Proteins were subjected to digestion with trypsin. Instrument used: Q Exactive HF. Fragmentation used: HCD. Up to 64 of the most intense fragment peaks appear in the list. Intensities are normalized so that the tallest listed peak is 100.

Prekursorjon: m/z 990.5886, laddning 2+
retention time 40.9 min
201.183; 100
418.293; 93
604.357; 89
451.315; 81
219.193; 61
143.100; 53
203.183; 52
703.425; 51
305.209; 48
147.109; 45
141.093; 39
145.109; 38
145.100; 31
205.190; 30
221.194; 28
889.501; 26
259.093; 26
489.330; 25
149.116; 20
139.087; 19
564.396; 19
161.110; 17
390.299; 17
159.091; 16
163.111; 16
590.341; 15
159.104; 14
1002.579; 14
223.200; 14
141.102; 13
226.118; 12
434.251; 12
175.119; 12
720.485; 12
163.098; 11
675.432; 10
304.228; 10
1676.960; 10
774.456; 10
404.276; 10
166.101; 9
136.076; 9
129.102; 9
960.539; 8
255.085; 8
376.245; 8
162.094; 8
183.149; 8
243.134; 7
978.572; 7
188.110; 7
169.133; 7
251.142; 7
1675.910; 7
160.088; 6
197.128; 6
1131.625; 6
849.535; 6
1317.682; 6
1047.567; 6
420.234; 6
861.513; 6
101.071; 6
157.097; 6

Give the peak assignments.
y1 451.315
y2 564.396
y4 720.485
y5 849.535
y6 978.572
b1 418.293
b2 489.330
b3 604.357
b4 703.425
b5 889.501
b6 1002.579
b7 1131.625
b9 1317.682
a1 390.299
a4 675.432
imm W 159.091
intact tag 305.209

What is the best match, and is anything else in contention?
[iTRAQ8plex]-IADVWIEEGVIK[iTRAQ8plex] [0.90]

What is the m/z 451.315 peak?
For m/z 451.315, the assignment is y1: the last residue (K), charge 1+.

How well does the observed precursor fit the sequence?
Expected m/z 990.5849; deviation +3.7 ppm.

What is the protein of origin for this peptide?
Dihydroorotase (MAE_14180, B0JU52), residues 24 to 35.